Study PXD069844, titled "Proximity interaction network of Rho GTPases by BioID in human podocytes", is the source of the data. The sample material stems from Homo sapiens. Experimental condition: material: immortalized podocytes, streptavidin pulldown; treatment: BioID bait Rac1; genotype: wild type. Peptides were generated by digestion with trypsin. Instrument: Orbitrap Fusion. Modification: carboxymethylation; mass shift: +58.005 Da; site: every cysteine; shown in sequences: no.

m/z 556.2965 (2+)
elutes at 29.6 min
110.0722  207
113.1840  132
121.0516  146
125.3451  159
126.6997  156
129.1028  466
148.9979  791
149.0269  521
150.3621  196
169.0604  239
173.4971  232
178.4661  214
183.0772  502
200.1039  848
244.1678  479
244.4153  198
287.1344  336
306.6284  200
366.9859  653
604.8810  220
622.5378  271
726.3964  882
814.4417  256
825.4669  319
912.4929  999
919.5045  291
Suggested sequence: AQSVSQINHK
Estimated confidence: 90%
Other contenders: none
Formula: C46H78N16O16; Share of listed intensity explained: 46%; Cleavages seen: 3 of 9; Source protein: Golgi-associated PDZ and coiled-coil motif-containing protein (GOPC, Q9HD26); Position in protein: 84-93; Protein's organism: Homo sapiens; Neutral mass: 1110.578 Da
Peak identities:
immonium H: 110.0722
y(1)-H2O: 129.1028
b(2)-NH3: 183.0772
b(2): 200.1039
b(3): 287.1344
y(6): 726.3964
y(7): 825.4669
y(8): 912.4929